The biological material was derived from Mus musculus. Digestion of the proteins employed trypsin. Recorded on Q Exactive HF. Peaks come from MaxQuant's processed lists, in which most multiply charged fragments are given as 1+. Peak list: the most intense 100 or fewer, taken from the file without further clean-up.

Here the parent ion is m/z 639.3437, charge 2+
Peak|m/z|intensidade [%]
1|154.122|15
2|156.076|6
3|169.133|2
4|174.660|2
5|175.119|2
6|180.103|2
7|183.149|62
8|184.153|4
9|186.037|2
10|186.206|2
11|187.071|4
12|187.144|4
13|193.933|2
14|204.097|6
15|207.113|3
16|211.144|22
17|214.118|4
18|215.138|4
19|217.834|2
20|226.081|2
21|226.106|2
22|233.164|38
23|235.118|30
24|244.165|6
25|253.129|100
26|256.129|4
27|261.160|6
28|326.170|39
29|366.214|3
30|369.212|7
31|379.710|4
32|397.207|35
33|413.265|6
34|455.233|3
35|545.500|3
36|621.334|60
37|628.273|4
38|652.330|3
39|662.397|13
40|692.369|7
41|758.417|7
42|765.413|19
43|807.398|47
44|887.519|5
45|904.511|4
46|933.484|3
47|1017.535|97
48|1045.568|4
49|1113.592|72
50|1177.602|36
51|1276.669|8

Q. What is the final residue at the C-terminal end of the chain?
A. Histidine [H].

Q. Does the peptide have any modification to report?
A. No, nothing to report.

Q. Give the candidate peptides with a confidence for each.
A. LFPIDAPSALPH
Posterior probability: 0.90

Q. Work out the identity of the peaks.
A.
mz,ion
156.076,y1
183.149,int PI-CO
184.153,int PI-CO isotope
187.071,int DA
211.144,int PI
233.164,a2
235.118,y2-H2O
253.129,y2
256.129,int APS
261.160,b2
326.170,int PID
366.214,y3
369.212,int PSAL
397.207,int PIDA
621.334,y6
692.369,y7
807.398,y8
1017.535,y10

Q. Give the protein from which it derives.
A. Putative GTP-binding protein 6 (Gtpbp6, Q3U6U5), residues 503 to 514.

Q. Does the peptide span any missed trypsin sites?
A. Zero.